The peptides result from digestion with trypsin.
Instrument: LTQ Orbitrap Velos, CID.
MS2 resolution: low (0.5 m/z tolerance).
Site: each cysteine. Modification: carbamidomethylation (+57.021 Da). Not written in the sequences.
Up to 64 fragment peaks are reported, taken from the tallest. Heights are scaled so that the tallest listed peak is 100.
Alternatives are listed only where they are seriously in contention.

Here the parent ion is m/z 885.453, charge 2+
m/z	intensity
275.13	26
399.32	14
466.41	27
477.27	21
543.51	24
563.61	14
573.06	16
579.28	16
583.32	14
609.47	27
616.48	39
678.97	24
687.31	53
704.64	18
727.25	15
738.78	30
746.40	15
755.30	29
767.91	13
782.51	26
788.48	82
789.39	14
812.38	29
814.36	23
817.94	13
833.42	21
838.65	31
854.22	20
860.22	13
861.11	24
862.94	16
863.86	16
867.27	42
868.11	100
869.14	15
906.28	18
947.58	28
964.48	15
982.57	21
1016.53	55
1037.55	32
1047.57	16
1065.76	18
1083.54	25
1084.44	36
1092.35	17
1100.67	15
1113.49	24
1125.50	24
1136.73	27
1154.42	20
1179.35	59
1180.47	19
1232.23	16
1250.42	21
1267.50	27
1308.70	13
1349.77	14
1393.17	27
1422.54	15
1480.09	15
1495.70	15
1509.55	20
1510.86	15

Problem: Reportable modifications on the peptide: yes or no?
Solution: Modifications to report: none.

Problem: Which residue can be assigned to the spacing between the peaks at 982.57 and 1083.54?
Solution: gap=100.97; residue=threonine (T); residue mass=101.05

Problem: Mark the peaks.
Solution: 275.13: y3; 616.48: y6; 687.31: y7; 788.48: y8; 1016.53: y10; 1179.35: y11; 1308.70: y12; 1422.54: y13; 1509.55: y14; 755.30: y14²⁺; 982.57: b8; 1083.54: b9; 1154.42: b10; 1267.50: b11; 1495.70: b13; 964.48: b8-H2O; 1349.77: b12-NH3; 789.39: y8 M+1; 1180.47: y11 M+1

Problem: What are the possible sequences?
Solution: FLSNEYDLTALVEGAK
Est. probability: 0.99
Not ruled out: none in contention

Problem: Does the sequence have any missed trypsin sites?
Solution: There are none.

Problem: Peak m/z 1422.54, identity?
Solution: The peak at m/z 1422.54 belongs to y13, i.e. the last 13 residues (NEYDLTALVEGAK), charge 1+.